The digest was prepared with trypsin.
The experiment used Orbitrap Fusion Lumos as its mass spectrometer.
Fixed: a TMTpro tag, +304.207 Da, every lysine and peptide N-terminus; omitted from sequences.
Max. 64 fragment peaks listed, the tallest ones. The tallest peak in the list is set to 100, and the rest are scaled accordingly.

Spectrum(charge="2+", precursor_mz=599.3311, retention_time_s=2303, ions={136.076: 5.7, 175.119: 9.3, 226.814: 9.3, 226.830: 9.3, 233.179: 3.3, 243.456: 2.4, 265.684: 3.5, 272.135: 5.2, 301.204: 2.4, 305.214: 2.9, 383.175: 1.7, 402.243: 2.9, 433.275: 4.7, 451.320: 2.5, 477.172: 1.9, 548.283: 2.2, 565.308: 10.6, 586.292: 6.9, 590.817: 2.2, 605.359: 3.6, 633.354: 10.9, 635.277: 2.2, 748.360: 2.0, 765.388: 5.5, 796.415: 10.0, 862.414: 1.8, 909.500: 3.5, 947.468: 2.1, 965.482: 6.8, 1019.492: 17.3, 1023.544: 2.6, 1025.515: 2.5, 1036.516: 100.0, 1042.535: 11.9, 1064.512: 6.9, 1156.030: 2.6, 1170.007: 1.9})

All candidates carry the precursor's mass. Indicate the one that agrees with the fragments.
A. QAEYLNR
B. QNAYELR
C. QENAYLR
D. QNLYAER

A fits best.

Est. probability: 0.98
Fragment matches: 633.354 [b3], 565.308 [y4], 796.415 [b4], 175.119 [y1], 136.076 [immonium Y], 765.388 [y6], 272.135 [y2-NH3], 433.275 [b1], 605.359 [a3], 909.500 [b5], 305.214 [tag ion], 402.243 [y3], 1023.544 [b6], 548.283 [y4-NH3], 590.817 [precursor-NH3 2+], 748.360 [y6-NH3]